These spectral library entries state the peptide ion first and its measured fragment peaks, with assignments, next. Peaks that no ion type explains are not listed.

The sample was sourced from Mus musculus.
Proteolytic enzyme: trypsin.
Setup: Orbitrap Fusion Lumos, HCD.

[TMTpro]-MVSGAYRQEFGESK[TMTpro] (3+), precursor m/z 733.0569
[136.08,379] immonium Y / [305.21,782] whole tag / [436.26,917] b1 / [451.32,1000] y1 /
[535.33,339] b2 / [538.35,774] y2 / [724.42,593] y4 / [750.42,641] b5 /
[830.41,389] b12++ / [831.92,552] y12++ / [871.49,592] y5 / [881.46,394] y13++
How sure: 0.99

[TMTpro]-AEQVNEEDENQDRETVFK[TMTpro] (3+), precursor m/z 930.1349
[305.21,541] whole tag / [348.26,1000] a1 / [376.25,990] b1 / [451.32,656] y1 /
[505.29,747] b2 / [542.33,393] y6++ / [598.39,718] y2 / [633.35,835] b3 /
[697.46,237] y3 / [732.42,536] b4 / [785.41,407] y10++ / [785.91,555] y10++ M+1 /
[798.50,227] y4 / [842.93,214] y11++ / [846.47,238] b5 / [975.51,251] b6 /
[1219.57,381] b8
How sure: 0.99

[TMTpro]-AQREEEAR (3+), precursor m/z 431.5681
[102.06,136] immonium E / [112.09,198] immonium R-NH3 / [158.09,266] y1-NH3 / [175.12,876] y1 /
[229.13,131] y2-NH3 / [246.16,1000] y2 / [305.21,126] whole tag / [348.26,97] a1 /
[375.20,240] y3 / [376.25,388] b1 / [459.75,188] b5++ / [486.23,92] y4-H2O /
[504.24,236] y4 / [524.28,243] b6++ / [615.27,129] y5-H2O / [633.28,313] y5 /
[772.36,141] y6-NH3 / [900.42,204] y7-NH3
How sure: 0.99

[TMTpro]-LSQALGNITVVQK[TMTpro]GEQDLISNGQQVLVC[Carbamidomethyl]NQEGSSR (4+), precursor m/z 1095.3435
[175.12,99] y1 / [305.21,132] whole tag / [406.20,306] y4 / [418.30,270] b1 /
[505.33,107] b2 / [535.25,152] y5 / [633.39,274] b3 / [663.30,95] y6 /
[704.43,705] b4 / [777.35,257] y7 / [817.51,424] b5 / [874.53,244] b6 /
[920.36,115] y8-NH3 / [937.38,1000] y8 / [981.11,286] b13++ / [988.57,369] b7 /
[1036.45,608] y9 / [1074.14,109] b15++ / [1074.64,184] b15++ M+1 / [1101.66,189] b8 /
[1149.53,737] y10 / [1195.68,189] b17++ / [1248.60,338] y11 / [1252.22,135] b18++ /
[1252.72,248] b18++ M+1 / [1376.66,119] y12
How sure: 0.99

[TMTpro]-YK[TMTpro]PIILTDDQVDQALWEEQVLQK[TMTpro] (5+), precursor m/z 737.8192
[101.07,124] immonium Q / [159.09,271] immonium W / [244.09,182] DQ internal / [305.21,91] whole tag /
[315.13,157] DQA internal / [316.13,165] WE internal / [343.16,87] DQV internal / [450.79,384] b2++ /
[451.32,696] y1 / [555.86,639] b4++ / [561.37,73] y2-H2O / [562.36,214] y2-NH3 /
[579.38,605] y2 / [612.40,1000] b5++ / [668.95,554] b6++ / [692.46,421] y3 /
[776.98,174] b8++ / [791.53,89] y4 / [834.50,297] b9++ / [898.53,332] b10++ /
[1005.58,98] b12++ / [1105.12,75] b14++ / [1105.63,185] b14++ M+1
How sure: 0.99